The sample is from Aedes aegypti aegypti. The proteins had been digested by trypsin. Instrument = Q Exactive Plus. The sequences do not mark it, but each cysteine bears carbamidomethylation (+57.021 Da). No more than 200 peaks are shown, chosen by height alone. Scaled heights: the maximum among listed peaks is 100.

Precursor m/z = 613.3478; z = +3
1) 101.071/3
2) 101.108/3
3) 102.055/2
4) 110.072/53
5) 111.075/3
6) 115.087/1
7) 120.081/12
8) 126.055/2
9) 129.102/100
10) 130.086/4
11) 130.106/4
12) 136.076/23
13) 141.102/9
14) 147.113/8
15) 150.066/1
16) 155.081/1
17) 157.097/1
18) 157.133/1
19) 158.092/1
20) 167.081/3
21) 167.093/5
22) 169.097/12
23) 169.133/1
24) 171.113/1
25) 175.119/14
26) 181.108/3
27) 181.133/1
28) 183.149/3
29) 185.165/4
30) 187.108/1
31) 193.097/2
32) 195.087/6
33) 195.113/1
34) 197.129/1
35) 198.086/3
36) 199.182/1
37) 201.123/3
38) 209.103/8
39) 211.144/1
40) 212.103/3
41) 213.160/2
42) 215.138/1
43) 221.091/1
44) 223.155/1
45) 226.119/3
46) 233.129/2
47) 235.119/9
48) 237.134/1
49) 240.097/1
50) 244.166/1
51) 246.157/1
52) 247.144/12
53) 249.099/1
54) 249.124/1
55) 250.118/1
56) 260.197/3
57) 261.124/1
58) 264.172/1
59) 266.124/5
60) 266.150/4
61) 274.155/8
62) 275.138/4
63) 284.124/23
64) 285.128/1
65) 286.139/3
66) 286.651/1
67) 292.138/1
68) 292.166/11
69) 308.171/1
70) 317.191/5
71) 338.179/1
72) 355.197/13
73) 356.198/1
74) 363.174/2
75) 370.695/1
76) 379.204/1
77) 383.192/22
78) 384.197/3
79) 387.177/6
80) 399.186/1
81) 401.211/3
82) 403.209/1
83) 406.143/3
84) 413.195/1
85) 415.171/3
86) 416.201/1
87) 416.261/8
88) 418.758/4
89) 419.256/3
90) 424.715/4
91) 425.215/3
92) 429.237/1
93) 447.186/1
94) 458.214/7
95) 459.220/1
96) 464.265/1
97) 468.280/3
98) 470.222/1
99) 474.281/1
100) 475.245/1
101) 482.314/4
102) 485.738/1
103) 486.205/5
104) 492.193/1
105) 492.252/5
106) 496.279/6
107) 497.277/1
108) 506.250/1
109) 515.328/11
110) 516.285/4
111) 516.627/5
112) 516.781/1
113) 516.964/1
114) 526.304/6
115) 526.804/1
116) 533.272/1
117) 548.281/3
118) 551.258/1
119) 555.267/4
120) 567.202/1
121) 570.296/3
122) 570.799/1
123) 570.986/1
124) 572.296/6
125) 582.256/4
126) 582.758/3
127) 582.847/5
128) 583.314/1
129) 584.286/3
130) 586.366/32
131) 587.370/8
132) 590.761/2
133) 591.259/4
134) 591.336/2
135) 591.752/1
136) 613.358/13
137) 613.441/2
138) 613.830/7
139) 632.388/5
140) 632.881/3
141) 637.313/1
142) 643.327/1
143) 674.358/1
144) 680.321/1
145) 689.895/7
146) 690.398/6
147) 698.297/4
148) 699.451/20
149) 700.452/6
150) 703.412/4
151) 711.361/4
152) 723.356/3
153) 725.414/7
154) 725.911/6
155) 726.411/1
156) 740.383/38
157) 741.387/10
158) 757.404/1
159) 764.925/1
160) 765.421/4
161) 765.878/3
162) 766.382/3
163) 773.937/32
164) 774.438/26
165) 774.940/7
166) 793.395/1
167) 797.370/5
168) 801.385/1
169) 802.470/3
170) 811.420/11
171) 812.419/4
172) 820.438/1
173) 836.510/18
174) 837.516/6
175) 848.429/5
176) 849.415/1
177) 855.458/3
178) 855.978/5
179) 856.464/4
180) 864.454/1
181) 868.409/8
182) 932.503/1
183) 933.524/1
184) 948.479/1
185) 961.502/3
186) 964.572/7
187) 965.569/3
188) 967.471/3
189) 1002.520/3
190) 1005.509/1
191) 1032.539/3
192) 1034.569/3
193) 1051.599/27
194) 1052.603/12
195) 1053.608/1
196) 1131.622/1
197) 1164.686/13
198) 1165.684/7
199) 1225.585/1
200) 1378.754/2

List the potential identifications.
KYPADVISQHLAVVAAR
Assignment confidence: high

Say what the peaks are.
101.071 imm(Q), 101.108 a1, 110.072 imm(H), 111.075 imm(H) iso1, 136.076 imm(Y), 141.102 internal PA-CO, 158.092 y1-NH3, 169.097 internal PA, 171.113 internal AV, 175.119 y1, 185.165 internal VI-CO, 195.113 b3^2, 201.123 internal IS, 213.160 internal VI, 233.129 internal YP-CO, 246.157 y2, 261.124 internal YP, 264.172 a2, 266.124 internal QH, 274.155 b2-H2O, 275.138 b2-NH3, 284.124 internal PAD, 285.128 internal PAD iso1, 286.139 internal ADV, 292.166 b2, 317.191 y3, 383.192 internal PADV, 384.197 internal PADV iso1, 416.261 y4, 418.758 y8^2, 419.256 y8^2 iso1, 447.186 internal YPAD, 474.281 y9-NH3^2, 496.279 internal PADVI, 497.277 internal PADVI iso1, 515.328 y5, 526.304 y10^2, 526.804 y10^2 iso1, 570.296 b10^2, 570.799 b10^2 iso1, 582.847 y11^2, 586.366 y6, 587.370 y6 iso1, 632.388 y12^2, 674.358 b6, 689.895 y13^2, 690.398 y13^2 iso1, 699.451 y7, 700.452 y7 iso1, 725.414 y14^2, 725.911 y14^2 iso1, 726.411 y14^2 iso2, 764.925 y15-H2O^2, 765.421 y15-NH3^2, 773.937 y15^2, 774.438 y15^2 iso1, 774.940 y15^2 iso2, 836.510 y8, 837.516 y8 iso1, 855.458 y16^2, 856.464 b8-H2O, 964.572 y9, 965.569 y9 iso1, 1002.520 b9, 1034.569 y10-NH3, 1051.599 y10, 1052.603 y10 iso1, 1053.608 y10 iso2, 1164.686 y11, 1165.684 y11 iso1

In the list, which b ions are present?
b2, b3, b6, b9 and b10.